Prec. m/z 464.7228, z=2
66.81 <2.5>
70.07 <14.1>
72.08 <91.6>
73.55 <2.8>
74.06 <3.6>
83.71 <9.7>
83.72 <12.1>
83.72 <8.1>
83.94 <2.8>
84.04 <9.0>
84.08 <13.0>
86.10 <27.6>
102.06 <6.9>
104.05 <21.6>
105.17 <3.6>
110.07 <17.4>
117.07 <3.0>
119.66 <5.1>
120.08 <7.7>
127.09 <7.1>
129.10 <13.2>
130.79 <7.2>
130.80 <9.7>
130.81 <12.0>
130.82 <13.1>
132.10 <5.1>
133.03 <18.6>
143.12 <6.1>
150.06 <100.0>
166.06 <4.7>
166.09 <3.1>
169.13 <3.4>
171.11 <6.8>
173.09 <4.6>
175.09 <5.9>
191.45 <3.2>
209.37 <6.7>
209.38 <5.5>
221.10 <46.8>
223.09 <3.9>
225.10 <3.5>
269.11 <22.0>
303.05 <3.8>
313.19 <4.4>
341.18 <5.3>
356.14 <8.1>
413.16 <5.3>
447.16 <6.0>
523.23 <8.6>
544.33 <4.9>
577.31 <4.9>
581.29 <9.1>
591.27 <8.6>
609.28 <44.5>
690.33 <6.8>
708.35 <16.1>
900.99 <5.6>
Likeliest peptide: MHSGPVVAM - 99%
Modified residues: none
Chemical formula: C39H65N11O11S2
Precursor mass error: +0.4 ppm
Bonds covered: 6 of 8
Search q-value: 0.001
From protein: Nucleoside diphosphate kinase A (NME1, P15531)
Residues: 68-76
Taxon: Homo sapiens
Measured neutral mass: 927.431 Da
Order not fixed by the main ion series: M1-H2, P5-V6
Fragment assignments:
150.06  y1
72.08  imm V
221.10  y2
609.28  b6
269.11  b2
104.05  imm M
110.07  imm H
708.35  b7
70.07  imm P
581.29  a6
591.27  b6-H2O
356.14  b3
171.11  VA internal
690.33  b7-H2O
143.12  VA-CO internal
341.18  SGPV internal
413.16  b4
225.10  HS internal

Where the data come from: The biological material was derived from Homo sapiens. Sample conditions: material: leukemic blasts; clinical group: acute myeloid leukemia; extract: MHC class I peptides. Digestion protocol: none (no protease). The instrument was Q Exactive HF.